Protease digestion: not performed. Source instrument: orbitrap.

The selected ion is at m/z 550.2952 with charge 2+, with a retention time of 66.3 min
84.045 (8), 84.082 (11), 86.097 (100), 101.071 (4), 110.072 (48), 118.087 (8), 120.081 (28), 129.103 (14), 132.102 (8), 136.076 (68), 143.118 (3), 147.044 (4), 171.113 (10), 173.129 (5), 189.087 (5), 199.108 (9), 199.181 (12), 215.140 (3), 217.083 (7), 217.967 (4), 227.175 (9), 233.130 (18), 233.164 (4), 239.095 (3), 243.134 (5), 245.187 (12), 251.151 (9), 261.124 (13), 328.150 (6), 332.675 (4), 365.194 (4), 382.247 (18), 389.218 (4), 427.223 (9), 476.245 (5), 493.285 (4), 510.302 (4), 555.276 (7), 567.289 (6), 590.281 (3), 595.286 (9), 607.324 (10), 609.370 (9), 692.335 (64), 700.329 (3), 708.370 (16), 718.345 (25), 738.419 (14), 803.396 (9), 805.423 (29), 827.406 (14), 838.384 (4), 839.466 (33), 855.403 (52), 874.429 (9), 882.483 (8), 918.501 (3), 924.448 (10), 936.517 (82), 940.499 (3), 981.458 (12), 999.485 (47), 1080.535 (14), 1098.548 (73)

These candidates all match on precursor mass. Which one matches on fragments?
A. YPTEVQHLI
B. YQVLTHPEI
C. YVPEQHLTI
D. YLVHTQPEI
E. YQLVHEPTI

Select A (YPTEVQHLI).

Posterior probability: 99%
Ions assigned: immonium E-H2O (84.045), immonium L/I (86.097), immonium Q (101.071), immonium H (110.072), y1 (132.102), immonium Y (136.076), int(PT-CO) (171.113), int(PT) (199.108), y2-H2O (227.175), a2 (233.130), y2 (245.187), int(HL) (251.151), b2 (261.124), int(PTE) (328.150), int(VQH) (365.194), y3 (382.247), int(PTEV) (427.223), y4 (510.302), int(PTEVQ) (555.276), b5 (590.281), y5 (609.370), int(PTEVQH) (692.335), b6-H2O (700.329), b6 (718.345), y6 (738.419), a7 (827.406), b7-NH3 (838.384), y7 (839.466), b7 (855.403), y8-H2O (918.501), y8 (936.517)